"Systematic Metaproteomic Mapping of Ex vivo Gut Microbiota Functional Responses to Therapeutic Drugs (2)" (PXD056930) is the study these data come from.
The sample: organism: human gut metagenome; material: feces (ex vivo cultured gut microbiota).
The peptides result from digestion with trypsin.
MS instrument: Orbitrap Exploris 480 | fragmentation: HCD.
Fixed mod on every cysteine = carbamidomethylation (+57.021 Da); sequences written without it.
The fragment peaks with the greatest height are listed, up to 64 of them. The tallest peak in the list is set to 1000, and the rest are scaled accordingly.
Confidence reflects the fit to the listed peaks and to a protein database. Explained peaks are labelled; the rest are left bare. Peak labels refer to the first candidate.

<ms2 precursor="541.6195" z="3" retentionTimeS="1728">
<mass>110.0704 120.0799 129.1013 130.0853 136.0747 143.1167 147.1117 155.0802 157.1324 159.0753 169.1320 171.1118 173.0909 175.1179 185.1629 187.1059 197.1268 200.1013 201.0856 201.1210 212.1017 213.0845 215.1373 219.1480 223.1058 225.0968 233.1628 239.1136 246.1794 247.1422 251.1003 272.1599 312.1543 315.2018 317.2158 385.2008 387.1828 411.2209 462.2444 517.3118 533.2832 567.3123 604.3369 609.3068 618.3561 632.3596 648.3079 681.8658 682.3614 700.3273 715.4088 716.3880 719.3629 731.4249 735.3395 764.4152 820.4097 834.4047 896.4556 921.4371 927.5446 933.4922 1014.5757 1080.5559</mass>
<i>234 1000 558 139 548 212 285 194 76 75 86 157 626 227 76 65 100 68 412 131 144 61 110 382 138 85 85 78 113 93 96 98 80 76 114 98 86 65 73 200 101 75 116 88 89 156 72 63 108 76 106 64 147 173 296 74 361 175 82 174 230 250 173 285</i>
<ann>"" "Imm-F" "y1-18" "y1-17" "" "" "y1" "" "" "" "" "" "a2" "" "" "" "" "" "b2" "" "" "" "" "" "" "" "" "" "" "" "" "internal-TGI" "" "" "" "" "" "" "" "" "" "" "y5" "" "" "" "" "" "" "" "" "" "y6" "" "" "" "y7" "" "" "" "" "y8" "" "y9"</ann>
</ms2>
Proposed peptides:
* AEATGIFLTDETARK [50%]
* AEATGLFLTDETARK [50%]